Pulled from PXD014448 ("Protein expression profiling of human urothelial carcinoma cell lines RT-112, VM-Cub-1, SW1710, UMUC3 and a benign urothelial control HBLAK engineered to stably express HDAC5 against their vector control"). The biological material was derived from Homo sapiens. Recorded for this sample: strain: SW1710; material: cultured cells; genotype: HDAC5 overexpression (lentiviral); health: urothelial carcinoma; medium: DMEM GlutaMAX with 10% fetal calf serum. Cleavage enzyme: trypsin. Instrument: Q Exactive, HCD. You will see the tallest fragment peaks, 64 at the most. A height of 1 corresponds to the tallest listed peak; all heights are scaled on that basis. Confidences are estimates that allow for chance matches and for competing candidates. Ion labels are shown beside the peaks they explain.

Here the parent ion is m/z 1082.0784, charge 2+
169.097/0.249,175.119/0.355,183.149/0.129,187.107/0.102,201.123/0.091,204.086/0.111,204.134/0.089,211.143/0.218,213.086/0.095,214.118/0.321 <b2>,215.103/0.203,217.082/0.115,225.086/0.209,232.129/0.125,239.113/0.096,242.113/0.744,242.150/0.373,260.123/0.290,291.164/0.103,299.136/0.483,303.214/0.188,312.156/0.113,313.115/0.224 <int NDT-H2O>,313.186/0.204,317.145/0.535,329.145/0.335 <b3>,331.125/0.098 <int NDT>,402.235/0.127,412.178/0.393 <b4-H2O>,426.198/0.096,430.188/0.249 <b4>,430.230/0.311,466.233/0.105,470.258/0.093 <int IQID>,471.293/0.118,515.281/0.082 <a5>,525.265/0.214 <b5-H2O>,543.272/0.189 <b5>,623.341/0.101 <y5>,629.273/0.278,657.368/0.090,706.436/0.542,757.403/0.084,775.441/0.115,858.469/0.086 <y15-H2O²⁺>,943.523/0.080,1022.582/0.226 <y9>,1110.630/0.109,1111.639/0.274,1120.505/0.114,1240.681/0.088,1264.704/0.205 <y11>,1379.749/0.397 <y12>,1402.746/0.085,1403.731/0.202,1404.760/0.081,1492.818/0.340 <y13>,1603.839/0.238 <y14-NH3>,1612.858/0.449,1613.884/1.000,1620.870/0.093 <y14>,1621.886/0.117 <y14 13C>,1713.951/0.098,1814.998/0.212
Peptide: VNDTIQIDLETGKITDFIK
Match probability: 99%
Lower-ranked matches: nothing close
Mods: none; Chemical formula: C96H159N23O33; Theoretical neutral mass: 2162.1471 Da; Backbone bonds with an ion: 9 of 18; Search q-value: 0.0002; Measured neutral mass: 2162.142 Da; Order taken from the database: V1-N2, L9-E10, T11-I14, T15-K19